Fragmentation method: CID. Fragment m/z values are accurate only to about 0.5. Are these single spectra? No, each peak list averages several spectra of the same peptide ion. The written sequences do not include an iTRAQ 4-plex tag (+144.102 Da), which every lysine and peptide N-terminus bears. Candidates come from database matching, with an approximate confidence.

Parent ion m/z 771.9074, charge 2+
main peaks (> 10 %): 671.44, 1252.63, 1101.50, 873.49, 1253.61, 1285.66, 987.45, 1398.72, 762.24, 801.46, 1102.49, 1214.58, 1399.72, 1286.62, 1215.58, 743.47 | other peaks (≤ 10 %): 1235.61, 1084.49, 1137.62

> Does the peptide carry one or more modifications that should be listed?
Nope.

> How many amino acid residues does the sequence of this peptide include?
11 amino acid residues.

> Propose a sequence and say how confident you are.
LALNDAMTYDK - confident, 99%

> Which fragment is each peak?
801.46 → y5
987.45 → y7
1101.50 → y8
1214.58 → y9
1285.66 → y10
671.44 → b5
873.49 → b7
1137.62 → b9
1252.63 → b10
1084.49 → y8-NH3
1235.61 → b10-NH3
1102.49 → y8 isotope
1215.58 → y9 isotope
1253.61 → b10 isotope
1286.62 → y10 isotope

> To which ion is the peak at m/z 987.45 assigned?
The ion y7 accounts for m/z 987.45: the last 7 residues (DAMTYDK), charge 1+.

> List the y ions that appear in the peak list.
y5, y7, y8, y9 and y10.